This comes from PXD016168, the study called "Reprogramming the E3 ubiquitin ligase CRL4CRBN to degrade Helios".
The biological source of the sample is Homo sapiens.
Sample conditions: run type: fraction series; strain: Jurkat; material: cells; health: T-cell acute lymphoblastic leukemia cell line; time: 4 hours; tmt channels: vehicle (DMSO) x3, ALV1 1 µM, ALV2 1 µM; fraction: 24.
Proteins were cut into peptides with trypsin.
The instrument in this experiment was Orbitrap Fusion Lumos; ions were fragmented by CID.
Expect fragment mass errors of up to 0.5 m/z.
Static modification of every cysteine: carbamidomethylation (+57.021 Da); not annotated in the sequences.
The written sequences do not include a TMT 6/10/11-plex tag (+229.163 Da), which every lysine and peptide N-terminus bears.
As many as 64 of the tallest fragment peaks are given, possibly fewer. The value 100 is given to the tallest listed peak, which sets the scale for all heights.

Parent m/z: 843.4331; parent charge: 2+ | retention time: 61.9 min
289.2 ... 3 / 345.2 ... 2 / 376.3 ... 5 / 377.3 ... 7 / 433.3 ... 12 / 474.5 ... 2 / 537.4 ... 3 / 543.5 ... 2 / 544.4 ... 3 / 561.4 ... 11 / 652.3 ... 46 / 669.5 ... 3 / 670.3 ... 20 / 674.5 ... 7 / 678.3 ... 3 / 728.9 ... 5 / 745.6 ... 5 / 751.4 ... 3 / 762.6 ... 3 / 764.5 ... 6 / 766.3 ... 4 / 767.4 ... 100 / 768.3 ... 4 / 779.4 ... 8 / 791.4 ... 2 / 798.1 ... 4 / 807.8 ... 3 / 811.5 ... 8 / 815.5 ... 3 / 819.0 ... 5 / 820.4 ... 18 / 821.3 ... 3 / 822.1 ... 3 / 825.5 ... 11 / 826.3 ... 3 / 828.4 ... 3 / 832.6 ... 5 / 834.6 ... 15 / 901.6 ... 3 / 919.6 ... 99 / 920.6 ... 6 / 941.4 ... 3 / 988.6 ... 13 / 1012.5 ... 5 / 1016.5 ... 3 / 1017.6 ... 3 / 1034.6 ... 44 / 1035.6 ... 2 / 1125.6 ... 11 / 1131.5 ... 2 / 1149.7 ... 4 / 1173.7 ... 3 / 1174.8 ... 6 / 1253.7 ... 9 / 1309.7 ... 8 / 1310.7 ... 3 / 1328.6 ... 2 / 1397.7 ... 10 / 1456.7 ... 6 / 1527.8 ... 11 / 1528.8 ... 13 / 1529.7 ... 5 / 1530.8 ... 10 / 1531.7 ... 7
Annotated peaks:
* 376.3 = y1 +K
* 433.3 = y2 +G
* 561.4 = y3 +Q
* 674.5 = y4 +I
* 745.6 = y5 +A
* 832.6 = y6 +S
* 919.6 = y7 +S
* 1034.6 = y8 +N(+0.98)
* 1149.7 = y9 +D
* 1309.7 = y10 +C
* 377.3 = b1 +F
* 537.4 = b2 +C
* 652.3 = b3 +D
* 767.4 = b4 +N(+0.98)
* 941.4 = b6 +SS
* 1012.5 = b7 +A
* 1125.6 = b8 +I
* 1253.7 = b9 +Q
* 1310.7 = b10 +G
* 543.5 = y3-H2O
* 544.4 = y3-NH3
* 815.5 = y6-NH3
* 901.6 = y7-H2O
* 1016.5 = y8-H2O
* 834.6 = prec-H2O++
* 768.3 = b4 13C
* 920.6 = y7 13C
* 1035.6 = y8 13C
Shortlist:
1. FCDN(+0.98)SSAIQGK - 99%
Molecular formula: C66[13C]8H118N16[15N]2O24S; Calculated mass: 1684.8496 Da; Share of listed intensity explained: 66%; Backbone bonds with an ion: 10 of 10; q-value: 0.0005; Species: Homo sapiens